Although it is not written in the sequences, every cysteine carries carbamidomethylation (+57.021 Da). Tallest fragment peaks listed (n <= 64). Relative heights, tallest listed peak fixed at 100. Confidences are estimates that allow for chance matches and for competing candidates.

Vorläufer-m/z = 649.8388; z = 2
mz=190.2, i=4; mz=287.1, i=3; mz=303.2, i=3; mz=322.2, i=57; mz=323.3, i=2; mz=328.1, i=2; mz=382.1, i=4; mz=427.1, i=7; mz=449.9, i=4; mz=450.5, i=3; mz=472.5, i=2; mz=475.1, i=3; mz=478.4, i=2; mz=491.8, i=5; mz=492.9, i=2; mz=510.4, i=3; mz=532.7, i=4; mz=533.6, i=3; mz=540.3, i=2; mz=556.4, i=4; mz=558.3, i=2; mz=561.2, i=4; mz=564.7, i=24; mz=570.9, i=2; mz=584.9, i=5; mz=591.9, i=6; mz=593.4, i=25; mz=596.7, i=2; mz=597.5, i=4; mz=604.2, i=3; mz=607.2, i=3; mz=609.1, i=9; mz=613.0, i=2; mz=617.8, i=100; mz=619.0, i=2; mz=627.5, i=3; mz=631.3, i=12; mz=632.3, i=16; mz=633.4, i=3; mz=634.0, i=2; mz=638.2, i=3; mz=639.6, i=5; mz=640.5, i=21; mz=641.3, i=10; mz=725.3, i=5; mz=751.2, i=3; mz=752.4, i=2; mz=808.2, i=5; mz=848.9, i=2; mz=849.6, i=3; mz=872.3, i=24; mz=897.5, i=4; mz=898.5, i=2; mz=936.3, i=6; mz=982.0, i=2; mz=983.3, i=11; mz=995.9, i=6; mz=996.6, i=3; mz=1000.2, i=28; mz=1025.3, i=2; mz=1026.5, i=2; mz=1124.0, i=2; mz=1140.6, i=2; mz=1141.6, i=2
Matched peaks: 303.2 [y3] | 427.1 [b4] | 564.7 [y9++] | 593.4 [y10++] | 640.5 [p-H2O++] | 725.3 [y6] | 872.3 [y7] | 983.3 [y8-NH3] | 1000.2 [y8]
Best hit: IGKQM[Oxidation]QFFGAR, confident
Formula: C58H91N17O15S | Theoretical neutral mass: 1297.6601 Da | Error: +2.2 ppm | Bond coverage: 6 of 10 | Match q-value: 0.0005 | Residues the ladder does not order: Q6-F8, G9-R11

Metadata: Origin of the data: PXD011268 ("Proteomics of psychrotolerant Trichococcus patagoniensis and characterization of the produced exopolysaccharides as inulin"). The biological source of the sample is Trichococcus patagoniensis. Experimental condition: strain: DSM 18806T; material: cells; treatment: growth at 30 °C; extract: French press lysate, in-gel tryptic digest; fraction: gel slice d. The sample was digested using trypsin. Tandem mass spectra were obtained on LTQ Orbitrap by means of CID fragmentation. Expect fragment mass errors of up to 0.5 m/z.